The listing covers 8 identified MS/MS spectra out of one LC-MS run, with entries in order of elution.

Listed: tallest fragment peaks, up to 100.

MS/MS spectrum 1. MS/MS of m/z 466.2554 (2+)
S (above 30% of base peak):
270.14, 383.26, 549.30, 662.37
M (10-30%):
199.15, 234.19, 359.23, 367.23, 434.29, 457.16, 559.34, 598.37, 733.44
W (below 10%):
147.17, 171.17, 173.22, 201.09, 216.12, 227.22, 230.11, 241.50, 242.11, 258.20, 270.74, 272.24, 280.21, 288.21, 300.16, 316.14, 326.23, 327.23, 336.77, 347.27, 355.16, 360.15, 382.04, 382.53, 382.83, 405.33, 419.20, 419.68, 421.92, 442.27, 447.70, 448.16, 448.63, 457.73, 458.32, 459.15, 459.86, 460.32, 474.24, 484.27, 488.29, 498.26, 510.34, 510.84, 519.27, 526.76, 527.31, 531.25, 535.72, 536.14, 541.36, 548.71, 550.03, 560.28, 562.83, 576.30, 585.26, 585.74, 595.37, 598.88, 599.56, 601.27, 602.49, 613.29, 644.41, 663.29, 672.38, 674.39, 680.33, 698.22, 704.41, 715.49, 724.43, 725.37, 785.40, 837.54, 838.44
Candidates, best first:
1. (+27.99)-GLAIDSISK | very likely
Neutral mass: 930.496 Da | Order not fixed by the main ion series: G1-L2
Peak identities:
m/z 147.17: y(1)
m/z 171.17: a(2)
m/z 199.15: b(2)
m/z 216.12: y(2)-H2O
m/z 234.19: y(2)
m/z 242.11: a(3)
m/z 270.14: b(3)
m/z 347.27: y(3)
m/z 367.23: y(7)²⁺
m/z 383.26: b(4)
m/z 434.29: y(4)
m/z 457.16: prec-H2O²⁺
m/z 498.26: b(5)
m/z 549.30: y(5)
m/z 585.26: b(6)
m/z 644.41: y(6)-H2O
m/z 662.37: y(6)
m/z 663.29: y(6)+i
m/z 680.33: b(7)-H2O
m/z 715.49: y(7)-H2O
m/z 733.44: y(7)
m/z 785.40: b(8)

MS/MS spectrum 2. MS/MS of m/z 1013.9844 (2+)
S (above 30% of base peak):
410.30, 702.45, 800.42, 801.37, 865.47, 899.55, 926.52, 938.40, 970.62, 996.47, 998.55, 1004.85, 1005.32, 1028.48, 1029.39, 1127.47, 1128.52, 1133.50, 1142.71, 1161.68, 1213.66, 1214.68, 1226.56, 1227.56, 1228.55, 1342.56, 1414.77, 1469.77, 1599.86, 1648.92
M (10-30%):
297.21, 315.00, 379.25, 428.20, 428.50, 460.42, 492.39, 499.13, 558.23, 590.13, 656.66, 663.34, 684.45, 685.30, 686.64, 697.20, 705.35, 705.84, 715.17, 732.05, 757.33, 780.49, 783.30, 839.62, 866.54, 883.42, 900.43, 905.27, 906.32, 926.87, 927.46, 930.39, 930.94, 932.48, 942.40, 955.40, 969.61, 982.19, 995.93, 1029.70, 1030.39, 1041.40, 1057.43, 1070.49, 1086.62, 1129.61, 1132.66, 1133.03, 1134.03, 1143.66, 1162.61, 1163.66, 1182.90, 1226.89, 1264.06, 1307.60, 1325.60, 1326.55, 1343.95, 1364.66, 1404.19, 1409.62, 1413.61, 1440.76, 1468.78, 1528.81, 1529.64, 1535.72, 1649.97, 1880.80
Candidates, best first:
1. (+27.99)-QGTIADAEATDSHPIITMK | very likely
Neutral mass: 2025.954 Da | Order not fixed by the main ion series: Q1-T3, P14-I15, T17-M18
Peak identities:
m/z 297.21: b(3)-H2O
m/z 315.00: b(3)
m/z 379.25: y(3)
m/z 410.30: b(4)-H2O
m/z 428.20: b(4)
m/z 492.39: y(4)
m/z 499.13: b(5)
m/z 684.45: y(6)-H2O
m/z 685.30: b(7)
m/z 702.45: y(6)
m/z 800.42: y(15)²⁺
m/z 839.62: y(7)
m/z 926.52: y(8)
m/z 1005.32: prec-H2O²⁺
m/z 1041.40: y(9)
m/z 1142.71: y(10)
m/z 1143.66: y(10)+i
m/z 1213.66: y(11)
m/z 1214.68: y(11)+i
m/z 1307.60: b(13)-H2O
m/z 1325.60: b(13)
m/z 1342.56: y(12)
m/z 1413.61: y(13)
m/z 1528.81: y(14)
m/z 1529.64: y(14)+i
m/z 1535.72: b(15)
m/z 1599.86: y(15)
m/z 1648.92: b(16)
m/z 1649.97: b(16)+i
m/z 1880.80: b(18)

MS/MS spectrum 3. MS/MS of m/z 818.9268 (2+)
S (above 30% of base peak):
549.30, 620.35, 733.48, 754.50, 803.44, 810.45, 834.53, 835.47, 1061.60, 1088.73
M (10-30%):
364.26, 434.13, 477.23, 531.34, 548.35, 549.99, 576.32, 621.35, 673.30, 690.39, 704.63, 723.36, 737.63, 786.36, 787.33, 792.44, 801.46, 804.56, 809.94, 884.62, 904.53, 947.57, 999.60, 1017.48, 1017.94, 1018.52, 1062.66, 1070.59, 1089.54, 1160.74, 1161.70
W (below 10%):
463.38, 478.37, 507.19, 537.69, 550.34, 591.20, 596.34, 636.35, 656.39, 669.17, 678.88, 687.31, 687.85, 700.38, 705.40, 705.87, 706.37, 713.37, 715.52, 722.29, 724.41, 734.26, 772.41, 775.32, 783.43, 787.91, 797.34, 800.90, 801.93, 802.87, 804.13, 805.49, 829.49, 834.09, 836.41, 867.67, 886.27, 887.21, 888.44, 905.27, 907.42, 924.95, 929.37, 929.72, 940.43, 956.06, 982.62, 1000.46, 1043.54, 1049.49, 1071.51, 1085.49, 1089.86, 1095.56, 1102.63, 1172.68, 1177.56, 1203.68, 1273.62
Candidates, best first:
1. YAEIVNITLAN(+0.98)GTTR | very likely
Neutral mass: 1635.839 Da | Order not fixed by the main ion series: A2-E3, G12-R15
Peak identities:
m/z 364.26: b(3)
m/z 434.13: y(4)
m/z 477.23: b(4)
m/z 478.37: b(4)+i
m/z 531.34: y(5)-H2O or y(10)²⁺
m/z 548.35: a(5)
m/z 549.30: y(5)
m/z 576.32: b(5)
m/z 620.35: y(6)
m/z 621.35: y(6)+i
m/z 673.30: b(6)-NH3
m/z 690.39: b(6)
m/z 733.48: y(7)
m/z 737.63: y(14)²⁺
m/z 786.36: b(7)-NH3
m/z 787.33: b(7)-NH3+i
m/z 803.44: b(7)
m/z 809.94: prec-H2O²⁺
m/z 834.53: y(8)
m/z 835.47: y(8)+i
m/z 904.53: b(8)
m/z 947.57: y(9)
m/z 999.60: b(9)-H2O
m/z 1000.46: b(9)-H2O+i
m/z 1017.48: b(9)
m/z 1043.54: y(10)-H2O
m/z 1061.60: y(10)
m/z 1062.66: y(10)+i
m/z 1070.59: b(10)-H2O
m/z 1071.51: b(10)-H2O+i
m/z 1088.73: b(10)
m/z 1089.54: b(10)+i
m/z 1160.74: y(11)
m/z 1203.68: b(11)
m/z 1273.62: y(12)

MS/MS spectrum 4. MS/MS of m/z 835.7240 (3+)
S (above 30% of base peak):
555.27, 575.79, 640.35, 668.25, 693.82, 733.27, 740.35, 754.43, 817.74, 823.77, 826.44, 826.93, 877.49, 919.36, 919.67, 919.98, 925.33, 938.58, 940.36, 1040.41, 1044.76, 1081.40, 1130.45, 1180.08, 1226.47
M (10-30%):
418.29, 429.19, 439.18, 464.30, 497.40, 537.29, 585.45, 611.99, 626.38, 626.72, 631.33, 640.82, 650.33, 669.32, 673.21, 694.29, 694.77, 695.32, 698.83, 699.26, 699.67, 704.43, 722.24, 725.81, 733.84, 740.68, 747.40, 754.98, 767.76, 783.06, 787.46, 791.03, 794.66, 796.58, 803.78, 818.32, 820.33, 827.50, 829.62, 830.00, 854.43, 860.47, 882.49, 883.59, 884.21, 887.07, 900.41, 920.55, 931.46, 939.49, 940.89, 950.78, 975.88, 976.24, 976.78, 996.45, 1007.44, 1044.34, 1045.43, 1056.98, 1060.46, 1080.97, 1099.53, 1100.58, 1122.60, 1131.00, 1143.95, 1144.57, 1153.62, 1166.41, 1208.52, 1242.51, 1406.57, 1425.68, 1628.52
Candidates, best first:
1. (+27.99)-TQC(+57.02)HIWADADEC(+57.02)LHNPIAVVK | very likely
Neutral mass: 2504.150 Da | Order not fixed by the main ion series: T1-C3, A9-D10, C12-L13, P16-I17
Peak identities:
m/z 555.27: b(4)
m/z 575.79: y(10)²⁺
m/z 626.38: y(6)
m/z 640.35: y(11)²⁺
m/z 668.25: b(5)
m/z 669.32: b(5)+i
m/z 733.27: y(13)²⁺
m/z 740.35: y(7)
m/z 791.03: y(14)²⁺
m/z 826.44: y(15)²⁺
m/z 830.00: prec-H2O³⁺
m/z 854.43: b(6)
m/z 860.47: y(8)-NH3
m/z 877.49: y(8)
m/z 883.59: b(14)²⁺
m/z 919.36: y(16)²⁺
m/z 925.33: b(7)
m/z 931.46: b(15)-H2O²⁺
m/z 940.36: b(15)²⁺
m/z 976.24: y(17)²⁺
m/z 1040.41: b(8)
m/z 1044.76: y(18)²⁺
m/z 1045.43: b(17)²⁺
m/z 1081.40: b(18)²⁺
m/z 1130.45: b(19)²⁺
m/z 1180.08: b(20)²⁺
m/z 1226.47: b(10)
m/z 1628.52: b(13)

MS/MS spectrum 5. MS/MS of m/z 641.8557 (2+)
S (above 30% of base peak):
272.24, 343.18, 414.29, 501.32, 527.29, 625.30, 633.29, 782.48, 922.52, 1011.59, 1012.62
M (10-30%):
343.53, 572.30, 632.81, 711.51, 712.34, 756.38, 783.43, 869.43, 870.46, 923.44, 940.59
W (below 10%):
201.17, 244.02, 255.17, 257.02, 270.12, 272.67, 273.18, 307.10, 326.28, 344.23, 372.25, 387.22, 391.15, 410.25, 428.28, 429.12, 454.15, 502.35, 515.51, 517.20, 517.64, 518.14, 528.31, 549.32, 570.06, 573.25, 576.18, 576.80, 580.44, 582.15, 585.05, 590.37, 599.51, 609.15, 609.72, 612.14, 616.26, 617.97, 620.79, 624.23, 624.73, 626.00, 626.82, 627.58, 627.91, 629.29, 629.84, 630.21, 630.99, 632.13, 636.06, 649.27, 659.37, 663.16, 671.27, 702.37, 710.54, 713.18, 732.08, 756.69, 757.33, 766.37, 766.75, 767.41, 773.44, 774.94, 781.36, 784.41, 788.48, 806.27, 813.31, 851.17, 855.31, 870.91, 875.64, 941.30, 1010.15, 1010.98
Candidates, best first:
1. (+27.99)-QLSAVIAASAAPR | very likely
Neutral mass: 1281.697 Da | Order not fixed by the main ion series: Q1-L2, S3-A4, I6-A7, P12-R13
Peak identities:
m/z 255.17: y(2)-NH3
m/z 270.12: b(2)
m/z 272.24: y(2)
m/z 343.18: y(3)
m/z 410.25: b(4)-H2O
m/z 414.29: y(4)
m/z 428.28: b(4)
m/z 501.32: y(5)
m/z 502.35: y(5)+i
m/z 527.29: b(5)
m/z 528.31: b(5)+i
m/z 572.30: y(6)
m/z 573.25: y(6)+i
m/z 633.29: prec-H2O²⁺
m/z 711.51: b(7)
m/z 712.34: b(7)+i
m/z 756.38: y(8)
m/z 782.48: b(8)
m/z 783.43: b(8)+i
m/z 869.43: b(9)
m/z 870.46: b(9)+i
m/z 922.52: b(10)-H2O
m/z 923.44: b(10)-H2O+i
m/z 940.59: b(10)
m/z 1011.59: b(11)
m/z 1012.62: b(11)+i

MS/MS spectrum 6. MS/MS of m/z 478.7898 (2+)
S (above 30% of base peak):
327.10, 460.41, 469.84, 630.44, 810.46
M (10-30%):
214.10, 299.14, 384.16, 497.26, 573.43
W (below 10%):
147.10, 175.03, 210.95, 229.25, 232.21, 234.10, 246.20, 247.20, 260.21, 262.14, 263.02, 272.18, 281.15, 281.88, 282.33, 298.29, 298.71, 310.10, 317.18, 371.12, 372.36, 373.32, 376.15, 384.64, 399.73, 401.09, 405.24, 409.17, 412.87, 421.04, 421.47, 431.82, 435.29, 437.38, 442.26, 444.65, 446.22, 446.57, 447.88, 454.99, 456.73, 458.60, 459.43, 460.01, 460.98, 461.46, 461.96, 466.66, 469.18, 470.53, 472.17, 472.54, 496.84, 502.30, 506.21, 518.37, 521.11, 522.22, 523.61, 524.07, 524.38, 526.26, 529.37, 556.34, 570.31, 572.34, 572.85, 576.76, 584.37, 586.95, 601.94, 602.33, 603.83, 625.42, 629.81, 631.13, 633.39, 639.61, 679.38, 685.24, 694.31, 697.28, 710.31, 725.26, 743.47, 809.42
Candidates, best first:
1. (+27.99)-NAIGISLIK | very likely
Neutral mass: 955.565 Da | Order not fixed by the main ion series: N1-A2
Peak identities:
m/z 147.10: y(1)
m/z 214.10: b(2)
m/z 260.21: y(2)
m/z 299.14: a(3)
m/z 310.10: b(3)-NH3
m/z 327.10: b(3)
m/z 372.36: y(7)²⁺
m/z 373.32: y(3)
m/z 384.16: b(4)
m/z 460.41: y(4)
m/z 469.84: prec-H2O²⁺
m/z 497.26: b(5)
m/z 573.43: y(5)
m/z 584.37: b(6)
m/z 630.44: y(6)
m/z 679.38: b(7)-H2O
m/z 697.28: b(7)
m/z 743.47: y(7)
m/z 810.46: b(8)

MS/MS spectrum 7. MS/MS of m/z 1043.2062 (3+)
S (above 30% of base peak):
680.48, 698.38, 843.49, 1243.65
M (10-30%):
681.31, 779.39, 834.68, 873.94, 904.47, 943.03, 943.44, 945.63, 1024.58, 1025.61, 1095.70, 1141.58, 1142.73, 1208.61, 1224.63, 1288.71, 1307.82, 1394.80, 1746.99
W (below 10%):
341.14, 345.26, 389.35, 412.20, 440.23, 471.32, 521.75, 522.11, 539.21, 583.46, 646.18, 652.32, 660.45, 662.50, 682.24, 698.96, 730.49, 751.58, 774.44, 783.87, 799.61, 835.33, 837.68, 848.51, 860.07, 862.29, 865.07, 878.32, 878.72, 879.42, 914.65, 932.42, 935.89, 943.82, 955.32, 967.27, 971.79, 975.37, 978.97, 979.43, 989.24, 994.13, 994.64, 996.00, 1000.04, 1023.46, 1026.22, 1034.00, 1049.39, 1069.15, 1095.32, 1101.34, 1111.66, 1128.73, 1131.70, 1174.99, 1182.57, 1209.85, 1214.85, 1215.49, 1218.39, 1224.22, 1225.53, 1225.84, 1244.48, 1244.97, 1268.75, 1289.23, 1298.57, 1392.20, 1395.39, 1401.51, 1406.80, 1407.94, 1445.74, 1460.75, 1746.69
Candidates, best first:
1. (+27.99)-TPLPDQVVIHDPKEELFVPPTTSVDPTK | very likely
Neutral mass: 3126.597 Da | Order not fixed by the main ion series: T1-L3, P4-Q6, V8-I9, P12-E14, E15-L16, T21-D25, P26-K28
Peak identities:
m/z 345.26: y(3)
m/z 521.75: y(10)²⁺
m/z 652.32: a(6)
m/z 680.48: b(6)
m/z 681.31: b(6)+i
m/z 779.39: b(7)
m/z 799.61: b(14)²⁺
m/z 848.51: y(8)
m/z 943.03: y(17)²⁺
m/z 945.63: y(9)
m/z 994.13: b(17)²⁺
m/z 1024.58: y(10)-H2O
m/z 1025.61: y(10)-H2O+i
m/z 1069.15: y(19)²⁺
m/z 1111.66: b(10)-NH3
m/z 1128.73: b(10)
m/z 1141.58: y(11)
m/z 1142.73: y(11)+i
m/z 1174.99: y(21)²⁺
m/z 1224.63: y(22)²⁺
m/z 1243.65: b(11)
m/z 1244.48: b(11)+i
m/z 1288.71: y(12)
m/z 1392.20: b(25)²⁺
m/z 1394.80: y(25)²⁺

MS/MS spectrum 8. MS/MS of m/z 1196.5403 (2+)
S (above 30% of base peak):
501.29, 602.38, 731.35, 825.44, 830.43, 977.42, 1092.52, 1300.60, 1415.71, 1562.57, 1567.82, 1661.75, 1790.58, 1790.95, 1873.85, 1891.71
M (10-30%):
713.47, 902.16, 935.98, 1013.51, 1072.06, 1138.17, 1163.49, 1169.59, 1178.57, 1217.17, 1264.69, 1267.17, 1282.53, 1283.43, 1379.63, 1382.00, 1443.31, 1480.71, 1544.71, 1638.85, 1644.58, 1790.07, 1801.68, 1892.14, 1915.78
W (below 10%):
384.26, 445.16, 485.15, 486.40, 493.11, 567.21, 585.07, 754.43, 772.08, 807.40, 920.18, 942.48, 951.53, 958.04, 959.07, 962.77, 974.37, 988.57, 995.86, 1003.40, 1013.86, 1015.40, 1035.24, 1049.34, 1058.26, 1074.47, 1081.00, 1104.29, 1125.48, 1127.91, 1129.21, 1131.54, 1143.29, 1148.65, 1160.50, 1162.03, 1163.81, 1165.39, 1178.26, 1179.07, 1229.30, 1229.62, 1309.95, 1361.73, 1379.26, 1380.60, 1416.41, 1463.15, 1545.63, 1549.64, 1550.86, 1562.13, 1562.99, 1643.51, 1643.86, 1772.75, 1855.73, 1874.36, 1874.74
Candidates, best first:
1. DITFNYASTDTADFVQ(+0.98)TPTANV | near certain
Neutral mass: 2391.066 Da | Order not fixed by the main ion series: D1-F4, P18-V22
Peak identities:
m/z 501.29: y(5)
m/z 602.38: y(6)
m/z 713.47: y(7)-H2O
m/z 731.35: y(7)
m/z 754.43: b(6)
m/z 807.40: b(7)-H2O
m/z 825.44: b(7)
m/z 830.43: y(8)
m/z 977.42: y(9)
m/z 1013.51: b(9)
m/z 1074.47: y(10)-H2O
m/z 1092.52: y(10)
m/z 1163.49: y(11)
m/z 1229.62: b(11)
m/z 1264.69: y(12)
m/z 1282.53: b(12)-H2O
m/z 1283.43: b(12)-H2O+i
m/z 1300.60: b(12)
m/z 1361.73: y(13)-H2O
m/z 1379.63: y(13)
m/z 1380.60: y(13)+i
m/z 1415.71: b(13)
m/z 1480.71: y(14)
m/z 1544.71: b(14)-H2O
m/z 1549.64: y(15)-H2O
m/z 1562.57: b(14)
m/z 1567.82: y(15)
m/z 1638.85: y(16)
m/z 1643.86: b(15)-H2O
m/z 1644.58: b(15)-NH3
m/z 1661.75: b(15)
m/z 1772.75: b(16)-H2O
m/z 1790.58: b(16)
m/z 1801.68: y(17)
m/z 1873.85: b(17)-H2O
m/z 1891.71: b(17)
m/z 1915.78: y(18)

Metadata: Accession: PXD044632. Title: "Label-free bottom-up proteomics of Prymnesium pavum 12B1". Species of origin: Prymnesium parvum. Conditions of this sample: strain: 12B1; material: lyophilized cell pellet; extract: tryptic peptides (urea/SDS lysate). Protease used: trypsin. Instrument used: Orbitrap Fusion. Fragmentation used: CID. Fragment tolerance: 0.5 m/z.